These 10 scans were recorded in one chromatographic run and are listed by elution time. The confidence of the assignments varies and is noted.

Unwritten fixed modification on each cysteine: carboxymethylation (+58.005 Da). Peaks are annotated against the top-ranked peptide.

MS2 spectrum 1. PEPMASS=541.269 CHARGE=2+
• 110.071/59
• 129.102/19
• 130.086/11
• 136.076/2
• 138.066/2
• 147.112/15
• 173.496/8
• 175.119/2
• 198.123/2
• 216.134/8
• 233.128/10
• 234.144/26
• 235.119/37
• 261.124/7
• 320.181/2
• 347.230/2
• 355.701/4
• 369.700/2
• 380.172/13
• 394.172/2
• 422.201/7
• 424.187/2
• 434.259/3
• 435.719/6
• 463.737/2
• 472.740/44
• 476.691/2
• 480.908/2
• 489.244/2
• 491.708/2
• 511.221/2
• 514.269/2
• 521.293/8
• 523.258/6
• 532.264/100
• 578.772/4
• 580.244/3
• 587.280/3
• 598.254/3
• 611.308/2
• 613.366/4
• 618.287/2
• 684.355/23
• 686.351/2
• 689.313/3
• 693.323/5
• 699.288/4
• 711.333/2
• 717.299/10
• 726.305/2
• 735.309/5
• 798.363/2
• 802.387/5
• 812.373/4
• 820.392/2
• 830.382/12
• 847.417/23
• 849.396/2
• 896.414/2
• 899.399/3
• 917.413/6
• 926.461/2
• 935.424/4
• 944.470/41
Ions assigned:
147.112: y1 +K
234.144: y2 +S
347.230: y3 +I
434.259: y4 +S
521.293: y5 +S
684.355: y6 +Y
847.417: y7 +Y
944.470: y8 +P
472.740: y8^2
235.119: b2 +HP
735.309: b6
935.424: b8 +IS
129.102: y1-H2O
130.086: y1-NH3
216.134: y2-H2O
926.461: y8-H2O
463.737: y8-H2O^2
380.172: b3-H2O
717.299: b6-H2O
830.382: b7-H2O
917.413: b8-H2O
532.264: precursor-H2O^2
233.128: int PY-CO
261.124: int PY
424.187: int PYY
511.221: int PYYS
711.333: int PYYSSI
110.071: H immonium
136.076: Y immonium
Best match: HPYYSSISK, 99%
Formula: C50H72N12O15; Explained intensity: 82%; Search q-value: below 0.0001

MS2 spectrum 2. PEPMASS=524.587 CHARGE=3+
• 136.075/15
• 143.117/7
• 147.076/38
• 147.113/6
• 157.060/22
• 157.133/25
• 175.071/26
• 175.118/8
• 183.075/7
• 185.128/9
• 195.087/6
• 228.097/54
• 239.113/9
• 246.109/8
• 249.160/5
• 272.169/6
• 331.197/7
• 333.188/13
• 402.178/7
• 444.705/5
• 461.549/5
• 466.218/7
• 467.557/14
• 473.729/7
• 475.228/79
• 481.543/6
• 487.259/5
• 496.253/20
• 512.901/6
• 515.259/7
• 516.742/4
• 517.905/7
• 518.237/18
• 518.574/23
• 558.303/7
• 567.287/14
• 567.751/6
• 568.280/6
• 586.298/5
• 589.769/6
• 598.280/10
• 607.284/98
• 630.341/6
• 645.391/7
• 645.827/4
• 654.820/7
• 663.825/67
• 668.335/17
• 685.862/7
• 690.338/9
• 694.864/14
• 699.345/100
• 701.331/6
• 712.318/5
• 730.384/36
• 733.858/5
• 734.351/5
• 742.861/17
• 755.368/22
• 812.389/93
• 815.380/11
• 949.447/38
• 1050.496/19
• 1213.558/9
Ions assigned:
175.118: y1 +R
333.188: y3 +SA
496.253: y4 +Y
567.287: y5 +A
668.335: y6 +T
755.368: y7 +S
812.389: y8 +G
949.447: y9 +H
475.228: y9^2
1050.496: y10 +T
1213.558: y11 +Y
607.284: y11^2
663.825: y12^2 +I
699.345: y13^2 +A
742.861: y14^2 +S
175.071: b2 +SS
246.109: b3 +A
466.218: y9-H2O^2
516.742: y10-H2O^2
598.280: y11-H2O^2
654.820: y12-H2O^2
690.338: y13-H2O^2
733.858: y14-H2O^2
734.351: y14-NH3^2
157.060: b2-H2O
228.097: b3-H2O
147.076: a2
157.133: int AI-CO
185.128: int AI
195.087: int HG
239.113: int TH
402.178: int YTH
515.259: int IYTH
136.075: Y immonium
Best match: SSAIYTHGSTAYSAR, 99%
Formula: C67H102N20O24; Explained intensity: 77%; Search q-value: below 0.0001

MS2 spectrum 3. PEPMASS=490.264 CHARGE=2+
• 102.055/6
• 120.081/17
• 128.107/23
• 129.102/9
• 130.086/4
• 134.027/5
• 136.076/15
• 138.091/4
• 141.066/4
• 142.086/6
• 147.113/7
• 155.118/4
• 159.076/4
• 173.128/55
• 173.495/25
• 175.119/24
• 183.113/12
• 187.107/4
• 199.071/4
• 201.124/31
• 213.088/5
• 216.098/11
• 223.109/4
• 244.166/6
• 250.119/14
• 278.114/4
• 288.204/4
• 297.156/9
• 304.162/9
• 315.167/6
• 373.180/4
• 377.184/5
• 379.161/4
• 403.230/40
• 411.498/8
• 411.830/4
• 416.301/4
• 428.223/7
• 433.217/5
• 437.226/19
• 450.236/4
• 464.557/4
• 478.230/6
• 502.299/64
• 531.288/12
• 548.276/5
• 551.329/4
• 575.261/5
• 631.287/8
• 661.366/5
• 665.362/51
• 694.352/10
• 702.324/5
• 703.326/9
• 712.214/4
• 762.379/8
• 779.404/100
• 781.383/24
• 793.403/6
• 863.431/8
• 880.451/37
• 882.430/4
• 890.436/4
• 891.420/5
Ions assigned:
175.119: y1 +R
304.162: y2 +E
403.230: y3 +V
502.299: y4 +V
665.362: y5 +Y
779.404: y6 +N
880.451: y7 +T
201.124: b2 +VT
315.167: b3 +N
478.230: b4 +Y
762.379: y6-NH3
863.431: y7-NH3
183.113: b2-H2O
297.156: b3-H2O
173.128: a2
450.236: a4
216.098: int TN
250.119: int NY-CO
278.114: int NY
377.184: int NYV
379.161: int TNY
102.055: E immonium
136.076: Y immonium
Best match: VTNYVVER, 99%
Formula: C43H70N12O14; Explained intensity: 63%; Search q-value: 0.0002
Probable co-eluting peptide: VTSYGGELR [z=2] - y2 288.204, y5 531.288, y6 694.352, y7 781.383, y8 882.430

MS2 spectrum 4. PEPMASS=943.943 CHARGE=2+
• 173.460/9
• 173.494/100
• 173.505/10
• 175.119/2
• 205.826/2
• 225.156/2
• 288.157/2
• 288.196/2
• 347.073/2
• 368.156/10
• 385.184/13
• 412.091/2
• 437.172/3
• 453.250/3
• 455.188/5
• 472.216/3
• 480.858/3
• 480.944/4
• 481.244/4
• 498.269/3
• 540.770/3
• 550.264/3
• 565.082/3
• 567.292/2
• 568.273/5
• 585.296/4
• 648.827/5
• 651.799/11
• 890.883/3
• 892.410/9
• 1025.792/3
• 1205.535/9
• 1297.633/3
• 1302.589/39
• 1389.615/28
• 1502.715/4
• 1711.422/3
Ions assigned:
892.410: y8
1205.535: y11 +PSE
1302.589: y12 +P
651.799: y12^2
1389.615: y13 +S
1502.715: y14 +I
385.184: b5
498.269: b6 +I
585.296: b7 +S
368.156: b5-NH3
481.244: b6-NH3
567.292: b7-H2O
568.273: b7-NH3
Best match: NAAGAISPPSEPSDAITCK, 90%
Formula: C78H127N21O31S; Explained intensity: 44%; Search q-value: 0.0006

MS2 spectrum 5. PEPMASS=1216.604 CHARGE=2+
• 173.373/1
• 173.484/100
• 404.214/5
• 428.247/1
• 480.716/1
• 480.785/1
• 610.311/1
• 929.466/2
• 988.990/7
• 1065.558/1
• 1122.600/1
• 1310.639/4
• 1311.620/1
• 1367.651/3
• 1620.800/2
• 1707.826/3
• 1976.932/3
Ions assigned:
404.214: y4
1367.651: y12
1707.826: y16
1065.558: b11
Best match: AMARPPTPGSVIVPDWHESAEGK, 60% or anything else, 40%

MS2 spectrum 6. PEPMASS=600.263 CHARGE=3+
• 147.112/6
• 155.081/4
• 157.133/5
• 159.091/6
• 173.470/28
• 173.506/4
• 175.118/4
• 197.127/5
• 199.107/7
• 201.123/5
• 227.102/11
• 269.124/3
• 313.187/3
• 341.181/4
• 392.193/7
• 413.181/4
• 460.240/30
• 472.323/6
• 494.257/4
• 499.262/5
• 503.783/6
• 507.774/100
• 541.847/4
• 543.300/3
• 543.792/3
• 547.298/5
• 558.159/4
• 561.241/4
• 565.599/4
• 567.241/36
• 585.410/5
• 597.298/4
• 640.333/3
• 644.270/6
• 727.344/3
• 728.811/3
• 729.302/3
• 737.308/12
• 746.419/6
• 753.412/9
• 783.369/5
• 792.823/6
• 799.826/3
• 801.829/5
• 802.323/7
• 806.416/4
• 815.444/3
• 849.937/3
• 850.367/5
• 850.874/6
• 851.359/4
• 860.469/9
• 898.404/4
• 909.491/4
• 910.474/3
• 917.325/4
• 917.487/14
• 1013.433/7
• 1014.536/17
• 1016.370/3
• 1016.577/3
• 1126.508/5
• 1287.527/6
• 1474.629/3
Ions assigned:
147.112: y1 +K
460.240: y4 +PSE
597.298: y5 +H
783.369: y6 +W
392.193: y6^2
898.404: y7 +D
1013.433: y8 +D
1126.508: y9 +L
1287.527: y10 +C
644.270: y10^2
737.308: y11^2 +W
801.829: y12^2 +E
567.241: y13^3 +P
197.127: b2 +VP
792.823: y12-H2O^2
413.181: int PEW
159.091: W immonium
Best match: VPEWCLDDWHPSEK, 99%
Formula: C81H111N19O26S; Explained intensity: 30%; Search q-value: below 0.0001
Probable co-eluting peptide: LAPGNCLAILR [z=2] - y1 175.118, y4 472.323, y5 585.410, b7 727.344, y6 746.419, y7 860.469, y8 917.487, y9 1014.536

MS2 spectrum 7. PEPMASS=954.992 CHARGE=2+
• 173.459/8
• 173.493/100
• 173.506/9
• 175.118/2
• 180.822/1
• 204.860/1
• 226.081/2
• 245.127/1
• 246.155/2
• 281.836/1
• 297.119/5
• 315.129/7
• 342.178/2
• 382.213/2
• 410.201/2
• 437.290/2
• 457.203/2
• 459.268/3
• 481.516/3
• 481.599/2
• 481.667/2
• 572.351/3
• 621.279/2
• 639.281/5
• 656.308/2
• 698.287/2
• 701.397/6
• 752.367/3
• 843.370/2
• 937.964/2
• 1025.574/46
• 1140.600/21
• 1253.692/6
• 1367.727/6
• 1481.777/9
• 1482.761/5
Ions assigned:
175.118: y1 +R
246.155: y2 +A
459.268: y4 +NV
572.351: y5 +L
701.397: y6 +E
1025.574: y9 +PNI
1140.600: y10 +D
1253.692: y11 +L
1367.727: y12 +N
1481.777: y13 +N
315.129: b3 +ENA
656.308: b6 +LNN
226.081: b2-H2O
297.119: b3-H2O
410.201: b4-H2O
639.281: b6-NH3
752.367: b7-NH3
342.178: int LNN
457.203: int NNLD
Best match: ENALNNLDPNIELNVAR, 99%
Formula: C80H133N25O29; Explained intensity: 48%; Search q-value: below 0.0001

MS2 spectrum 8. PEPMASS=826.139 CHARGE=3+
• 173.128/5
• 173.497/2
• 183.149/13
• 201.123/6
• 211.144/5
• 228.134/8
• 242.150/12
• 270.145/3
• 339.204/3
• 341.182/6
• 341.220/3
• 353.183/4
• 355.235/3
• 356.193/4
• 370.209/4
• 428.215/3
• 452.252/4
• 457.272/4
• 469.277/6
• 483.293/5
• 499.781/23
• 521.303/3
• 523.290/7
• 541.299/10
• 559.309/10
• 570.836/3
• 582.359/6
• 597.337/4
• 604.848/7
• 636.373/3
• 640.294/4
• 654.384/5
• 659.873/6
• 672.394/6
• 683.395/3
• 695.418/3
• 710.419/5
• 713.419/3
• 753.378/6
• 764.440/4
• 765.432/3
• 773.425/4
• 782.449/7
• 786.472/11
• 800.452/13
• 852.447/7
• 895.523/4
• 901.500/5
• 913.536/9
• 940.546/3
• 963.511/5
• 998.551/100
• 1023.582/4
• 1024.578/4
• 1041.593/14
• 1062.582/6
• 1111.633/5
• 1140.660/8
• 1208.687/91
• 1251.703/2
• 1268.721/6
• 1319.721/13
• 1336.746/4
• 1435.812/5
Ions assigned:
786.472: y7
201.123: b2 +VT
559.309: b6
672.394: b7 +L
800.452: b8 +Q
913.536: b9 +L
1041.593: b10 +Q
1140.660: b11 +V
1268.721: b12 +Q
659.873: y12-NH3^2
270.145: b3-H2O
341.182: b4-H2O
428.215: b5-H2O
541.299: b6-H2O
654.384: b7-H2O
895.523: b9-H2O
1023.582: b10-H2O
1251.703: b12-NH3
173.128: a2
339.204: int QPL
341.220: int LQV
355.235: int ILQ
356.193: int QVQ
370.209: int QLQ
469.277: int QLQV
483.293: int LQLQ
1024.578: b10-H2O iso1
Best match: VTSASILQLQVQPLPNGQELLVK with an M+1 precursor, 90%
Formula: C111H191N29O34; Explained intensity: 29%

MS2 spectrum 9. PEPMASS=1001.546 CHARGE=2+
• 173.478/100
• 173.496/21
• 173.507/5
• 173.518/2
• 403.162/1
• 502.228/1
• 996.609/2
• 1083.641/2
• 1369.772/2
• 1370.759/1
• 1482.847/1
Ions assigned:
996.609: y9
1083.641: y10 +S
1369.772: y13 +TNA
1482.847: y14 +L
403.162: b4-H2O
502.228: b5-H2O
Best match: DFASVLTNASPLAVNLLEK, 60% or anything else, 40%

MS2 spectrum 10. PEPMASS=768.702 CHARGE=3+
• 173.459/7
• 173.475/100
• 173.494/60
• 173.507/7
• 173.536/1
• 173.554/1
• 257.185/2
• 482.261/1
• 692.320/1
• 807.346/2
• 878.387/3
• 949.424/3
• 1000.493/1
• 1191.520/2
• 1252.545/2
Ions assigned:
692.320: y5
807.346: y6 +D
878.387: y7 +A
949.424: y8 +A
1191.520: y10 +NQ
1000.493: b10
Best match: ESLNASIVDAINQAADCWGIR, 90%
Formula: C97H154N28O35S; Explained intensity: 6%; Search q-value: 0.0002; Protein match: Stomatin-like protein 2, mitochondrial (STOML2, A0A8D1LTP0); Species: Sus scrofa

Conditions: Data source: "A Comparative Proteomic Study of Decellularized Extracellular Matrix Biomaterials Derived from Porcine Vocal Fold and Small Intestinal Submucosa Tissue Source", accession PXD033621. Sample: Sus scrofa. The peptides result from digestion with trypsin. Instrument = Orbitrap Fusion.